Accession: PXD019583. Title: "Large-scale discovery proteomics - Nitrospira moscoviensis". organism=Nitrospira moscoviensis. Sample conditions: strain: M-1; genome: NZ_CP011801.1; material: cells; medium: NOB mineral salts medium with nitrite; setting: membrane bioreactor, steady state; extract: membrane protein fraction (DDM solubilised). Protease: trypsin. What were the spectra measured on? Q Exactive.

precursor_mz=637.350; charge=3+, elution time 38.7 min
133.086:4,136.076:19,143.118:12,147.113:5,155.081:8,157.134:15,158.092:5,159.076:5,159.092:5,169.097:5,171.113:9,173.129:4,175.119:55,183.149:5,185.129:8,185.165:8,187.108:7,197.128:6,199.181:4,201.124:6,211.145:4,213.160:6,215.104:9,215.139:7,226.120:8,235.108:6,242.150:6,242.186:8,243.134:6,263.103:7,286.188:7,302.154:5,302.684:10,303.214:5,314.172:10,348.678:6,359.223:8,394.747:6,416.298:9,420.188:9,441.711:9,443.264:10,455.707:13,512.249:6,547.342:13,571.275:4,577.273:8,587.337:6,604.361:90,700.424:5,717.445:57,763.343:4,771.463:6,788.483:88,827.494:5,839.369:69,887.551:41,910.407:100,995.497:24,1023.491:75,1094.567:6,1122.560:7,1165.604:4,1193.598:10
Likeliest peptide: SARDFFDALVALGMLKR (0.99)
Molecular formula: C86H140N24O23S
Intensity explained: 84%
Bonds covered: 13 of 16
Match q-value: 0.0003
Protein match: Tetracenomycin polyketide synthesis 8-O-methyl transferase TcmO (tcmO, A0A0K2GC41)
Protein positions: 56-72
Organism: Nitrospira moscoviensis
Neutral mass: 1909.028 Da
Residues the ladder does not order: S1-A2, D4-F5, F6-D7
What each peak is: 143.118 = int. VA-CO, 157.134 = int. AL-CO, 158.092 = b3²⁺, 159.076 = b2, 171.113 = int. VA, 175.119 = y1, 185.129 = int. AL, 185.165 = int. LV-CO, 213.160 = int. LV, 235.108 = int. DF-CO, 242.150 = int. ALG, 242.186 = int. LK, 263.103 = int. DF, 286.188 = y2-NH3, 302.154 = int. LGM, 302.684 = y5²⁺, 303.214 = y2, 359.223 = y6²⁺, 394.747 = y7²⁺, 416.298 = y3, 420.188 = b7²⁺, 455.707 = b8²⁺, 512.249 = b9²⁺, 547.342 = y4, 577.273 = b5, 587.337 = y5-NH3, 604.361 = y5, 700.424 = y6-NH3, 717.445 = y6, 771.463 = y7-NH3, 788.483 = y7, 839.369 = b7, 887.551 = y8, 910.407 = b8, 995.497 = a9, 1023.491 = b9, 1094.567 = a10, 1122.560 = b10, 1165.604 = a11, 1193.598 = b11